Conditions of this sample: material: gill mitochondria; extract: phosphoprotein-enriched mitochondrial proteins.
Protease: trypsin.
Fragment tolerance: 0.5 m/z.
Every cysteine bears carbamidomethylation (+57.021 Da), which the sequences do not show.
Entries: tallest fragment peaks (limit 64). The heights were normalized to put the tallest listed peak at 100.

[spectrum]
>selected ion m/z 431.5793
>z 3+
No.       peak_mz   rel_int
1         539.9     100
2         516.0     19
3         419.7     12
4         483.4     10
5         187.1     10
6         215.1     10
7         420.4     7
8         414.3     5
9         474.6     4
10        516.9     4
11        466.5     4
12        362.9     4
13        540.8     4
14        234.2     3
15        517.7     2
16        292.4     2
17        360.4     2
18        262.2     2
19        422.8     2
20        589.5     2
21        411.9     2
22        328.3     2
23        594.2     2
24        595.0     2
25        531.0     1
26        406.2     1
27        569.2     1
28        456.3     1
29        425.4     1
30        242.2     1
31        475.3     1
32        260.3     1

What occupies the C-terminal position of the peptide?
Lysine, K.

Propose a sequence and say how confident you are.
DVLQITPHEIK 0.99

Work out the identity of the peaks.
a2: 187.1
b2: 215.1
y9^3+: 360.4
y6^2+: 362.9
y7^2+: 419.7
y8^2+: 483.4
y9^2+: 539.9